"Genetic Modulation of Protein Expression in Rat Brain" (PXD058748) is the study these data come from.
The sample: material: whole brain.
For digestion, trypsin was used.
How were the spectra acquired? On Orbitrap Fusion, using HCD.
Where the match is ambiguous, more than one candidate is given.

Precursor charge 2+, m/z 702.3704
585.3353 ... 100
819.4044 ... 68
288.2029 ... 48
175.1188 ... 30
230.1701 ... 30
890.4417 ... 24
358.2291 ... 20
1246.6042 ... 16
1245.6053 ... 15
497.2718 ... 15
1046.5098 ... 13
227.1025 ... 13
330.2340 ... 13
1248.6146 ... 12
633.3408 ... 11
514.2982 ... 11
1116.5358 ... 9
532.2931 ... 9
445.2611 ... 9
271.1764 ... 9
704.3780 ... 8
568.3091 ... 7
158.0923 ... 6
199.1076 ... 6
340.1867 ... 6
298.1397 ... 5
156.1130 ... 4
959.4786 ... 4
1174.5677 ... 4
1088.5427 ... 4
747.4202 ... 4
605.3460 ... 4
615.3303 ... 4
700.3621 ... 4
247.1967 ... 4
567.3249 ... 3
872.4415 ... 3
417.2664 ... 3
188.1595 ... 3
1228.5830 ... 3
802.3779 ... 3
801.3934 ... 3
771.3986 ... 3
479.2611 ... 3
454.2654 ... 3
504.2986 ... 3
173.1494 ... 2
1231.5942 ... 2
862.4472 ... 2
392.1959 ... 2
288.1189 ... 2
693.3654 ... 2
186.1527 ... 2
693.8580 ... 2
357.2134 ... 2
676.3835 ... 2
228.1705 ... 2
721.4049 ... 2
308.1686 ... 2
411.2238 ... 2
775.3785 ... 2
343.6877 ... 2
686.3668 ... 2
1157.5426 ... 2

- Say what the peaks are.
  y1-17	158.0923
y1	175.1188
int(PE-28)	199.1076
int(PE)	227.1025
cleaved tag	230.1701
y2-17	271.1764
int(TAD)	288.1189
y2	288.2029
int(APE)	298.1397
a1	330.2340
int(PEL)	340.1867
b1	358.2291
int(APEL)	411.2238
a2	417.2664
b2	445.2611
y4-17	497.2718
a3	504.2986
y4	514.2982
b3	532.2931
y5-18	567.3249
y5-17	568.3091
y5	585.3353
a4	605.3460
b4-18	615.3303
b4	633.3408
a5	676.3835
b5-18	686.3668
parent-18(2+)	693.3654
parent-17(2+)	693.8580
y6	700.3621
b5	704.3780
y7	771.3986
b6-18	801.3934
b6-17	802.3779
b6	819.4044
a7	862.4472
y8	872.4415
b7	890.4417
y9	959.4786
y10	1046.5098
a9	1088.5427
b9	1116.5358

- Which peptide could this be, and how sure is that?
  (tmt)-QSSTADAPELR
Assignment confidence: 0.99
Also possible: none found

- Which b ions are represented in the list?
  b1, b2, b3, b4, b5, b6, b7 and b9.